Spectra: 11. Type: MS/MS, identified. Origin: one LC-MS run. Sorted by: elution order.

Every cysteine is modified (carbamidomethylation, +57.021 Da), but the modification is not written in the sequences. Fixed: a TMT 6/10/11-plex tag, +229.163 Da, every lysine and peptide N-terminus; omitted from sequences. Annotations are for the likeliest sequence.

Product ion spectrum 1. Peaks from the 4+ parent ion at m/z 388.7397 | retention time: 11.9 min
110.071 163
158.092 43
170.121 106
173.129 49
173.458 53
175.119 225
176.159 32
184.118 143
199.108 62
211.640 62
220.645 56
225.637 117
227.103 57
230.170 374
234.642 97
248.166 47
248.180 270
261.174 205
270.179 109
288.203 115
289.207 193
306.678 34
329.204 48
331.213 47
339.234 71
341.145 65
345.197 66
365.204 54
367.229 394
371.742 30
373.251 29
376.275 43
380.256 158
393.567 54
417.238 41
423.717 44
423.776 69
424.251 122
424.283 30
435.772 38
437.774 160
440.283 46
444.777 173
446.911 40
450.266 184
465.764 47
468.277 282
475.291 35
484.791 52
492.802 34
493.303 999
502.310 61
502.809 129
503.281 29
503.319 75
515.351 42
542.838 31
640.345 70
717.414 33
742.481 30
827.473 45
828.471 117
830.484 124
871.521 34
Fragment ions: 175.119 = y1; 380.256 = y4++; 444.777 = y5++; 493.303 = y6++; 329.204 = y6+++; 542.838 = y7++; 367.229 = b1; 184.118 = b1++; 468.277 = b2; 234.642 = b2++; 158.092 = y1-NH3; 515.351 = y2-NH3; 742.481 = y4-NH3; 371.742 = y4-NH3++; 871.521 = y5-NH3; 435.772 = y5-H2O++; 484.791 = y6-NH3++; 450.266 = b2-H2O; 225.637 = b2-H2O++; 339.234 = a1; 440.283 = a2; 199.108 = int. PE-CO; 227.103 = int. PE; 341.145 = int. PEN; 110.071 = immonium H; 230.170 = cleaved tag
Candidate: HTVPENIKR
Posterior probability: 99%
Modified residues: only the fixed ones
Elemental formula: C63[13C]8H120N18[15N]2O18
Stretches of unproven order: N6-K8

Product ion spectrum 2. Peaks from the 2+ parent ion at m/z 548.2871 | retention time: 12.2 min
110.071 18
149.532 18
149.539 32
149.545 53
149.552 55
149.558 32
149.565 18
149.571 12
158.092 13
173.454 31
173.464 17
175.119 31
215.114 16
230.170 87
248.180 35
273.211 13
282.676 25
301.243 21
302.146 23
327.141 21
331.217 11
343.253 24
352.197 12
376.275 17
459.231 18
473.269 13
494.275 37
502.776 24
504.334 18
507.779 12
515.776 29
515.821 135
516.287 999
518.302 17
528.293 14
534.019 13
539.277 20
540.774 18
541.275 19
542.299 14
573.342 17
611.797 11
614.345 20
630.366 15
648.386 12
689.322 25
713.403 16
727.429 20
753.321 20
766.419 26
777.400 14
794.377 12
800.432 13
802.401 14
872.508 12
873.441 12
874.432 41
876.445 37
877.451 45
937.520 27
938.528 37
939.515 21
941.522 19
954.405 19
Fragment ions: 175.119 = y1; 753.321 = y7; 343.253 = b1; 573.342 = b3; 630.366 = b4; 777.400 = b5; 158.092 = y1-NH3; 215.114 = y2-NH3; 302.146 = y3-NH3; 459.231 = y5-CH4SO; 689.322 = y7-CH4SO; 713.403 = b5-CH4SO; 800.432 = b6-CH4SO; 516.287 = prec-CH4SO++; 539.277 = prec-H2O++; 230.170 = cleaved tag
Candidate: LTEGM[+15.9949]SGR
Posterior probability: 90%
Modified residues: oxidation on M5
Elemental formula: C41[13C]4H79N12[15N]O16S
Stretches of unproven order: T2-E3, S6-G7

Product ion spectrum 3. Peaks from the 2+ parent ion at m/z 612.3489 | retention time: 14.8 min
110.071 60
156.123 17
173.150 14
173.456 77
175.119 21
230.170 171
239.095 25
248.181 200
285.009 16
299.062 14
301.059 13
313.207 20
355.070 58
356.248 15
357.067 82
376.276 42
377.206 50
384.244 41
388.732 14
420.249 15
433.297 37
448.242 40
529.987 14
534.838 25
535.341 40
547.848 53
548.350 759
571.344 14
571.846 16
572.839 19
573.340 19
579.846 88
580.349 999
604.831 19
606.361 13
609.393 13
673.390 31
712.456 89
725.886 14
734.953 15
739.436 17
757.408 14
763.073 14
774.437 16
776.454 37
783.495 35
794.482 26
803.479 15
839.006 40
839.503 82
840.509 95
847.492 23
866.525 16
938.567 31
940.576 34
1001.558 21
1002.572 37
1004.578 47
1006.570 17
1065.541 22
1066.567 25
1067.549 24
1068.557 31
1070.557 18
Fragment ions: 376.276 = y1; 433.297 = y2; 776.454 = y5; 388.732 = y5++; 847.492 = y6; 377.206 = b1; 448.242 = b2; 712.456 = y5-CH4SO; 783.495 = y6-CH4SO; 384.244 = b2-CH4SO; 420.249 = a2; 580.349 = prec-CH4SO++; 230.170 = cleaved tag
Candidate: M[+15.9949]APM[+15.9949]VGK
Posterior probability: 90%
Modified residues: oxidation on M1 and oxidation on M4
Elemental formula: C47[13C]8H96N10[15N]2O14S2
Stretches of unproven order: P3-V5

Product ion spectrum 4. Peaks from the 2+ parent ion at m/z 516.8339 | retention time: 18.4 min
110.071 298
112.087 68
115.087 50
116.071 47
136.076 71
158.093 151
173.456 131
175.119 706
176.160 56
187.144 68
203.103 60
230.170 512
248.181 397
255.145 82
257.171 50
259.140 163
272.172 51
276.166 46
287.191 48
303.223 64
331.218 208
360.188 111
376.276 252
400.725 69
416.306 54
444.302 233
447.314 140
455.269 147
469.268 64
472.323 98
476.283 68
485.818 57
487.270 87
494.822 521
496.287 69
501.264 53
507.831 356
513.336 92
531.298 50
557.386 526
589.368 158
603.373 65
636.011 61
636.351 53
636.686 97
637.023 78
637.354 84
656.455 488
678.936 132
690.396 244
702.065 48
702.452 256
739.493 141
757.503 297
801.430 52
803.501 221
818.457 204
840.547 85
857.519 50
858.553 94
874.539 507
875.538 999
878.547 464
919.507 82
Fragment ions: 175.119 = y1; 276.166 = y2; 476.283 = y4; 589.368 = y5; 702.452 = y6; 331.218 = b1; 444.302 = b2; 557.386 = b3; 656.455 = b4; 757.503 = b5; 858.553 = b6; 158.093 = y1-NH3; 259.140 = y2-NH3; 360.188 = y3-NH3; 739.493 = b5-H2O; 840.547 = b6-H2O; 303.223 = a1; 416.306 = a2; 507.831 = prec-H2O++; 112.087 = immonium R-NH3; 230.170 = cleaved tag
Candidate: TIIVTTR
Posterior probability: 99%
Modified residues: only the fixed ones
Elemental formula: C43[13C]4H86N11[15N]O13
Stretches of unproven order: none

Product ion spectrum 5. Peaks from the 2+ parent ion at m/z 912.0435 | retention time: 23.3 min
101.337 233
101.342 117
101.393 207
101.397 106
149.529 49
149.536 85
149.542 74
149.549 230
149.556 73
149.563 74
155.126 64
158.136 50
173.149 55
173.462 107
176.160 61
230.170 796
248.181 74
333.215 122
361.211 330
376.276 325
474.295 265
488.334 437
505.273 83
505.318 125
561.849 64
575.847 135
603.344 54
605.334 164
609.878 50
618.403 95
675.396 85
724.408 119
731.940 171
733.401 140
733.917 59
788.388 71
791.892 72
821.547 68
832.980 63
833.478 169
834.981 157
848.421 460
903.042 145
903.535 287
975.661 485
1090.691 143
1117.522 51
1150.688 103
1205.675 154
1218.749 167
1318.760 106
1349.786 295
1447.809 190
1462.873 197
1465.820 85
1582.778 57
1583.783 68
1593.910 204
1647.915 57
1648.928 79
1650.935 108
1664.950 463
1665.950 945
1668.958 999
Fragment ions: 376.276 = y1; 505.318 = y2; 618.403 = y3; 975.661 = y4; 488.334 = y4++; 1090.691 = y5; 1218.749 = y6; 609.878 = y6++; 1349.786 = y7; 675.396 = y7++; 1462.873 = y8; 731.940 = y8++; 361.211 = b1; 474.295 = b2; 605.334 = b3; 733.401 = b4; 848.421 = b5; 1205.675 = b6; 603.344 = b6++; 1318.760 = b7; 1447.809 = b8; 724.408 = b8++; 333.215 = a1; 903.042 = prec-H2O++; 903.535 = prec-NH3++; 230.170 = cleaved tag
Candidate: MIMQDKLEK
Posterior probability: 99%
Modified residues: only the fixed ones
Elemental formula: C72[13C]12H146N15[15N]3O21S2
Stretches of unproven order: none

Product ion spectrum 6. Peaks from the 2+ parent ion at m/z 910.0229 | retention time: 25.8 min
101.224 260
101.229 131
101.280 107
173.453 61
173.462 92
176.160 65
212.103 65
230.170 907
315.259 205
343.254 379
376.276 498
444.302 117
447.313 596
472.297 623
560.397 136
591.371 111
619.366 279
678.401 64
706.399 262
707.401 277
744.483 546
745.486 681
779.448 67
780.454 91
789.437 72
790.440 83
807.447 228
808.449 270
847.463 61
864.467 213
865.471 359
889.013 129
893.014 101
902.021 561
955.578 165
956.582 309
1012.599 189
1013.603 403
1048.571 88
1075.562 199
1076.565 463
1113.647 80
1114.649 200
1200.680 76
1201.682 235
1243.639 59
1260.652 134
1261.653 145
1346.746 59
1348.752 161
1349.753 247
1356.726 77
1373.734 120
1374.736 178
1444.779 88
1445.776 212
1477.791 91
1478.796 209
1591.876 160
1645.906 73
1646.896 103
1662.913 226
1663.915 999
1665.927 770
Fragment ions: 376.276 = y1; 447.313 = y2; 560.397 = y3; 744.483 = y5; 955.578 = y7; 1012.599 = y8; 1113.647 = y9; 1200.680 = y10; 343.254 = b1; 472.297 = b2; 619.366 = b3; 706.399 = b4; 807.447 = b5; 864.467 = b6; 1075.562 = b8; 789.437 = b5-H2O; 315.259 = a1; 444.302 = a2; 591.371 = a3; 678.401 = a4; 779.448 = a5; 230.170 = cleaved tag
Candidate: LEFSTGPNPSIAK
Posterior probability: 99%
Modified residues: only the fixed ones
Elemental formula: C77[13C]8H137N17[15N]2O24
Stretches of unproven order: P7-N8, P9-S10

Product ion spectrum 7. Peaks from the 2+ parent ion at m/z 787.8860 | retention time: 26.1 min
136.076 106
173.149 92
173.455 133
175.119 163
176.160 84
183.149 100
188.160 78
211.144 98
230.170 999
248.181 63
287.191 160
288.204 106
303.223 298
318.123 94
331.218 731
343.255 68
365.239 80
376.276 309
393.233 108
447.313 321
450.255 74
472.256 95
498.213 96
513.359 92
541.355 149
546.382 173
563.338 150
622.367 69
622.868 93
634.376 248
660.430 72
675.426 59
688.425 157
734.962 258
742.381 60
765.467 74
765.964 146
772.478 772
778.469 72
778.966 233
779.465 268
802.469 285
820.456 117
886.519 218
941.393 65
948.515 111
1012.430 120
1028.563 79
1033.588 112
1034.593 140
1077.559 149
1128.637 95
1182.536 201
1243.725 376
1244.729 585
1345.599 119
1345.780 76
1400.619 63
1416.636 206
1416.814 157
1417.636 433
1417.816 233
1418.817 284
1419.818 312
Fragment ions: 175.119 = y1; 498.213 = y3; 941.393 = y6; 1012.430 = y7; 1182.536 = y9; 393.233 = b1; 450.255 = b2; 563.338 = b3; 634.376 = b4; 820.456 = b5; 948.515 = b6; 1077.559 = b7; 318.123 = y2-NH3; 365.239 = a1; 136.076 = immonium Y; 230.170 = cleaved tag
Candidate: YGLAWQEYCR
Posterior probability: 99%
Modified residues: only the fixed ones
Elemental formula: C69[13C]4H104N17[15N]O19S
Stretches of unproven order: Y8-C9

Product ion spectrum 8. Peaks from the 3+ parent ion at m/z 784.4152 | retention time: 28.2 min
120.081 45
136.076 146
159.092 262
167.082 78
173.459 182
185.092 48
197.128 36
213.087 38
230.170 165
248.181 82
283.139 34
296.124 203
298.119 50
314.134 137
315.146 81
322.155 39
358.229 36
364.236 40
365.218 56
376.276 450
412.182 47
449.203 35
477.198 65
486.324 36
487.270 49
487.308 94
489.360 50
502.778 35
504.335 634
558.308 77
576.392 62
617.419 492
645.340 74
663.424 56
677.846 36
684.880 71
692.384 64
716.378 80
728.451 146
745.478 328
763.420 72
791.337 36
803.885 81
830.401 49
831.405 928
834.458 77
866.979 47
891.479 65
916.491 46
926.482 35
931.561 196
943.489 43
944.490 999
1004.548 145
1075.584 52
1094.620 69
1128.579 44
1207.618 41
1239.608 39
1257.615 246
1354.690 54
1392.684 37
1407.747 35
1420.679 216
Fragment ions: 376.276 = y1; 504.335 = y2; 617.419 = y3; 745.478 = y4; 931.561 = y5; 1094.620 = y6; 1407.747 = y9; 358.229 = b1; 487.270 = b2; 558.308 = b3; 645.340 = b4; 716.378 = b5; 831.405 = b6; 944.490 = b7; 1128.579 = b9; 1257.615 = b10; 1420.679 = b11; 486.324 = y2-H2O; 487.308 = y2-NH3; 728.451 = y4-NH3; 926.482 = b7-H2O; 1239.608 = b10-H2O; 916.491 = a7; 1392.684 = a11; 167.082 = int. PS-H2O; 185.092 = int. PS; 296.124 = int. PSE-H2O; 314.134 = int. PSE; 315.146 = int. WQ; 477.198 = int. PSEY; 791.337 = int. PSEYWQ; 136.076 = immonium Y; 159.092 = immonium W; 230.170 = cleaved tag
Candidate: QEASADLPSEYWQIQK
Posterior probability: 99%
Modified residues: only the fixed ones
Elemental formula: C100[13C]8H165N23[15N]2O33
Stretches of unproven order: P8-S9

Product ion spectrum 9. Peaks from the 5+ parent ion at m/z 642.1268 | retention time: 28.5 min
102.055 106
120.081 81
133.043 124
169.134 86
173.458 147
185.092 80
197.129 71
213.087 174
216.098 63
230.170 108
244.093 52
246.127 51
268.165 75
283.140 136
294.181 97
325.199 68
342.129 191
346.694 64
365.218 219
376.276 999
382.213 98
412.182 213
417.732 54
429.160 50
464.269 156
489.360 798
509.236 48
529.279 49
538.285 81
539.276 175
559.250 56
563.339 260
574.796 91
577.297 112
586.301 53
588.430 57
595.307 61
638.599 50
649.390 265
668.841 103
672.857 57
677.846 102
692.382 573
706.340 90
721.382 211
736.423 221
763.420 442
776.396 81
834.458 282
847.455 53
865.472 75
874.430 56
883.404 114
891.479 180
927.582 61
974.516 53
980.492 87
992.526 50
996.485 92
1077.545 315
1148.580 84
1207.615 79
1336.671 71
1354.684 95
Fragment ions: 376.276 = y1; 489.360 = y2; 649.390 = y3; 325.199 = y3++; 736.423 = y4; 865.472 = y5; 980.492 = y6; 1077.545 = y7; 539.276 = y7++; 1148.580 = y8; 574.796 = y8++; 672.857 = y10++; 721.382 = y11++; 464.269 = b2; 563.339 = b3; 692.382 = b4; 763.420 = b5; 834.458 = b6; 891.479 = b7; 992.526 = b8; 1207.615 = b10; 1354.684 = b11; 847.455 = y5-H2O; 974.516 = b8-H2O; 1336.671 = b11-H2O; 169.134 = int. PV-CO; 185.092 = int. PD-CO; 197.129 = int. PV; 213.087 = int. PD; 216.098 = int. TN; 244.093 = int. NE; 268.165 = int. PVA; 283.140 = int. PAN; 294.181 = int. PPV; 342.129 = int. PDE; 365.218 = int. PPVA; 412.182 = int. PANE; 429.160 = int. PDES; 509.236 = int. PANEP; 577.297 = int. PPVAPD; 102.055 = immonium E; 120.081 = immonium F; 133.043 = immonium C(cam); 230.170 = cleaved tag
Candidate: SFVEAAGTTNFPANEPPVAPDESCLK
Posterior probability: 99%
Modified residues: only the fixed ones
Elemental formula: C136[13C]8H222N32[15N]2O46S
Stretches of unproven order: S1-F2, T9-N10, P12-E15, P17-V18

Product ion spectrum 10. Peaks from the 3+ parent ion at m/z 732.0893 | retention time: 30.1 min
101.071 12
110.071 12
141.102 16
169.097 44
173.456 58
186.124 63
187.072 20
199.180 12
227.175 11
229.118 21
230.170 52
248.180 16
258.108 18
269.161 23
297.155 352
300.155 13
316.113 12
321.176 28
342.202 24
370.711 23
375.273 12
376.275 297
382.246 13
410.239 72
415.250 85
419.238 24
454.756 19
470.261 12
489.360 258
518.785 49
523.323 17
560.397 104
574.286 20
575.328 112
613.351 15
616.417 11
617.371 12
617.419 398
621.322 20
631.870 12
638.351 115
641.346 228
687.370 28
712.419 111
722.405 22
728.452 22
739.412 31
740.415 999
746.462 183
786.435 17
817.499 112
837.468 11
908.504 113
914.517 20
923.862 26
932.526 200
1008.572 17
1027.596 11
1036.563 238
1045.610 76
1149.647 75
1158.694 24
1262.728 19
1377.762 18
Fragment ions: 376.275 = y1; 489.360 = y2; 560.397 = y3; 617.419 = y4; 746.462 = y5; 817.499 = y6; 932.526 = y7; 1045.610 = y8; 1158.694 = y9; 415.250 = b2; 641.346 = b4; 740.415 = b5; 837.468 = b6; 908.504 = b7; 1036.563 = b8; 1149.647 = b9; 1262.728 = b10; 1377.762 = b11; 728.452 = y5-H2O; 914.517 = y7-H2O; 1027.596 = y8-H2O; 722.405 = b5-H2O; 613.351 = a4; 712.419 = a5; 1008.572 = a8; 141.102 = int. PA-CO; 169.097 = int. PA; 187.072 = int. DA; 199.180 = int. LL-CO; 227.175 = int. LL; 229.118 = int. EV; 258.108 = int. AEG; 297.155 = int. PAQ; 300.155 = int. LDA; 316.113 = int. DAE; 342.202 = int. LLD; 410.239 = int. PAQL; 470.261 = int. QLLD; 523.323 = int. PAQLL; 638.351 = int. PAQLLD; 101.071 = immonium Q; 230.170 = cleaved tag
Candidate: GQPEVPAQLLDAEGAIK
Posterior probability: 99%
Modified residues: only the fixed ones
Elemental formula: C92[13C]8H166N22[15N]2O30
Stretches of unproven order: G1-Q2, P3-E4

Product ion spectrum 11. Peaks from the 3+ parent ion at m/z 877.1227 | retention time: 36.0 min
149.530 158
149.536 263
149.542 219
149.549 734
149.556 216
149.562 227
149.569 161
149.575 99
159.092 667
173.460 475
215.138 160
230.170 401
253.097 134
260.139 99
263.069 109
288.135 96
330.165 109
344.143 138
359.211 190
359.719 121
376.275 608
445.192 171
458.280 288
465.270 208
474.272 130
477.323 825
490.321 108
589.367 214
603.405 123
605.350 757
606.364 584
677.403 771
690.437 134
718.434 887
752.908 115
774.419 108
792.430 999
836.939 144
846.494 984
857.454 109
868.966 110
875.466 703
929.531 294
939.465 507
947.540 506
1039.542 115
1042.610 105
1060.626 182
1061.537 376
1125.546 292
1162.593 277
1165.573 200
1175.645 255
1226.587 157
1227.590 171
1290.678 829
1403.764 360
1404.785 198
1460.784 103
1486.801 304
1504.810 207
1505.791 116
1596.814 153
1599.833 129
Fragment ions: 376.275 = y1; 477.323 = y2; 606.364 = y3; 677.403 = y4; 792.430 = y5; 939.465 = y6; 1125.546 = y7; 1226.587 = y8; 359.211 = b1; 458.280 = b2; 605.350 = b3; 718.434 = b4; 846.494 = b5; 947.540 = b6; 1060.626 = b7; 1175.645 = b8; 1290.678 = b9; 1403.764 = b10; 1504.810 = b11; 774.419 = y5-H2O; 875.466 = y6-CH4SO; 1162.593 = y8-CH4SO; 929.531 = b6-H2O; 1042.610 = b7-H2O; 1486.801 = b11-H2O; 690.437 = a4; 215.138 = int. TL; 260.139 = int. TW-CO; 263.069 = int. M[+15.9949]D; 288.135 = int. TW; 330.165 = int. TLD; 344.143 = int. LDD; 445.192 = int. TLDD; 159.092 = immonium W; 230.170 = cleaved tag; 1227.590 = y8 isotope
Candidate: EVFIQTLDDLTWM[+15.9949]DAETK
Posterior probability: 99%
Modified residues: oxidation on M13
Elemental formula: C112[13C]8H187N23[15N]2O38S
Stretches of unproven order: none

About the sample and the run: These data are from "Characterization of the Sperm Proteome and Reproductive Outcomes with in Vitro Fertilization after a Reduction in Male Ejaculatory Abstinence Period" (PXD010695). Taxonomy: Homo sapiens. Peptides were produced with trypsin as the protease. Mass spectrometer: Orbitrap Fusion. Fragmentation method: HCD.